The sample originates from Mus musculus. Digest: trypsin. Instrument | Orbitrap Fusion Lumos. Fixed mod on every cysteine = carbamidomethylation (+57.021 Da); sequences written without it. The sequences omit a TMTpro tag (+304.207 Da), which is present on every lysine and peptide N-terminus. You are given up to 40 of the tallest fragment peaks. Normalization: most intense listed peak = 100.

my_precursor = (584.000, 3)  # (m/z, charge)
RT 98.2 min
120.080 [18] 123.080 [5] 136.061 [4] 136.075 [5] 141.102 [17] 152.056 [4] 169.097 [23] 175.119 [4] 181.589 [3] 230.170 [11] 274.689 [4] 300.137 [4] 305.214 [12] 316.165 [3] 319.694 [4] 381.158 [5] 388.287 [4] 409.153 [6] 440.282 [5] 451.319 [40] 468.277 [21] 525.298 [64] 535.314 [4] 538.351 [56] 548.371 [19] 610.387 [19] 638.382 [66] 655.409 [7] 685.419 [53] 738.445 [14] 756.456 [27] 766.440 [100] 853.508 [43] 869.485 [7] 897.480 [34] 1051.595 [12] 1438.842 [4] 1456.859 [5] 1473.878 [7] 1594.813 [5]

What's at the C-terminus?
Lysine, symbol K.

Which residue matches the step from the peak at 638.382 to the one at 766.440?
The gap amounts to 128.058; the matching residue is glutamine (Q) at residue mass 128.059.

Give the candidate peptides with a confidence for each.
YGIQMPAFSK
Match confidence: 99%

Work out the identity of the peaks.
m/z 120.080: immonium F
m/z 136.075: immonium Y
m/z 141.102: int PA-CO
m/z 169.097: int PA
m/z 300.137: int MPA
m/z 305.214: intact tag
m/z 316.165: int PAF
m/z 440.282: a1+
m/z 451.319: y1+
m/z 468.277: b1+
m/z 525.298: b2+
m/z 538.351: y2+
m/z 610.387: a3+
m/z 638.382: b3+
m/z 685.419: y3+
m/z 738.445: y4-H2O+
m/z 756.456: y4+
m/z 766.440: b4+
m/z 853.508: y5+
m/z 869.485: a5+
m/z 897.480: b5+

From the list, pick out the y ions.
y1, y2, y3, y4 and y5.

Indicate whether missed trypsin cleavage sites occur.
No site was missed.

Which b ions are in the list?
b1, b2, b3, b4 and b5.

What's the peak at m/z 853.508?
m/z 853.508 = y5+; the last 5 residues (PAFSK), charge 1+.